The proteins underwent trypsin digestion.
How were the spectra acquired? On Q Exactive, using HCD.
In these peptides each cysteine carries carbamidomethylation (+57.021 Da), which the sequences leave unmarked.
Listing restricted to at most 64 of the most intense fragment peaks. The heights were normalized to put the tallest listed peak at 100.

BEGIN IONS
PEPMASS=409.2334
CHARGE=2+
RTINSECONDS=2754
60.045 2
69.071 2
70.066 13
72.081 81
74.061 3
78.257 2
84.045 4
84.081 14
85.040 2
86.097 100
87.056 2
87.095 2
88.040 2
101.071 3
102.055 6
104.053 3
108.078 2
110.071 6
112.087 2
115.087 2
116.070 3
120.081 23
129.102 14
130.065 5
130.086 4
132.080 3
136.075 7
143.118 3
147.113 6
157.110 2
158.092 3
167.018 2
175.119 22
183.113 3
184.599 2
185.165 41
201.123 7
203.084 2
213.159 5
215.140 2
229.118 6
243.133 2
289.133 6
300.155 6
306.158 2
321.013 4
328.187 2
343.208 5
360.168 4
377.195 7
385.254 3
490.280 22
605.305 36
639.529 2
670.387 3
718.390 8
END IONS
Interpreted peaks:
175.119	y1 +R
306.158	y2 +M
377.195	y3 +A
490.280	y4 +L
605.305	y5 +D
718.390	y6 +L
213.159	b2 +VL
328.187	b3 +D
157.110	y1-H2O
158.092	y1-NH3
289.133	y2-NH3
360.168	y3-NH3
185.165	a2
201.123	internal LD-CO
203.084	internal AM
229.118	internal LD
300.155	internal DLA
72.081	imm. V
86.097	imm. L/I
88.040	imm. D
104.053	imm. M
112.087	imm. R-NH3
Suggested sequence: VLDLAMR
Confidence: 99%
Monoisotopic mass: 816.4528 Da
Precursor error: -0.6 ppm
Intensity explained: 70%
Bonds covered: 6 of 6
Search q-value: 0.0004
Observed mass: 816.452 Da
Order taken from the database: none